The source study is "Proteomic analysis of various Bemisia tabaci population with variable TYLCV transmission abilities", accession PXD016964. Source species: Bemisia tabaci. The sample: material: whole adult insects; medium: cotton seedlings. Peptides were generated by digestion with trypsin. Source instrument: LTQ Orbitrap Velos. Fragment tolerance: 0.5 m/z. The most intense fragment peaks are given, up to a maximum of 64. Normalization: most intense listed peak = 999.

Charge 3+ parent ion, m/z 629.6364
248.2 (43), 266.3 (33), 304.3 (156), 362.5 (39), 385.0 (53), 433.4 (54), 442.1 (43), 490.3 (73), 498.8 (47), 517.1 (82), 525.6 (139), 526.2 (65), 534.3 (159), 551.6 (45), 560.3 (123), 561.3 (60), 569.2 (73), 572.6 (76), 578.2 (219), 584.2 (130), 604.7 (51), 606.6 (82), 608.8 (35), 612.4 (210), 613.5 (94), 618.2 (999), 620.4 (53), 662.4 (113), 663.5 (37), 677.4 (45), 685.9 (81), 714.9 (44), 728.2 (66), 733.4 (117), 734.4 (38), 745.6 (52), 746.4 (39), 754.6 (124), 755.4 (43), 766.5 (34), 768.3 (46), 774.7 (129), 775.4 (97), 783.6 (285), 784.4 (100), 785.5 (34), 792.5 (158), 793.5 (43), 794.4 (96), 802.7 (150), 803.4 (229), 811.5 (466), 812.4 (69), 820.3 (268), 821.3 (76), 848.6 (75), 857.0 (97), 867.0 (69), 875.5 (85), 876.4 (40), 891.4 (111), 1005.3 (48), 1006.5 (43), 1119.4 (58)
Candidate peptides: {"HKNHNHNNASATKEER": "99%"}
Modifications: none
Theoretical neutral mass: 1885.8892 Da
Precursor error: -1.0 ppm
Backbone bonds with an ion: 11 of 15
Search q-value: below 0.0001
Protein match: Uncharacterized protein (BEMITA_LOCUS9218, A0A9P0F6X8)
Protein's organism: Bemisia tabaci
Observed mass: 1885.887 Da
Order taken from the database: N5-H6, T12-E14
Interpreted peaks: y(14)++ 811.5, b(14)-H2O++ 783.6, y(7) 820.3, y(7)-NH3 803.4, b(10)++ or y(15)-H2O+++ 578.2, b(9)++ 534.3, b(14)++ 792.5, y(2) 304.3, y(15)+++ 584.2, y(13)++ 754.6, y(10)++ 560.3, y(6) 733.4, y(5) 662.4, y(8) 891.4, b(15)++ 857.0, y(15)++ 875.5, b(4) 517.1, y(12)++ 685.9, y(7) isotope 821.3, y(10) 1119.4, b(8)++ 498.8, b(6) 768.3, b(2)-H2O 248.2, y(6) isotope 734.4, y(5) isotope 663.5, b(2) 266.3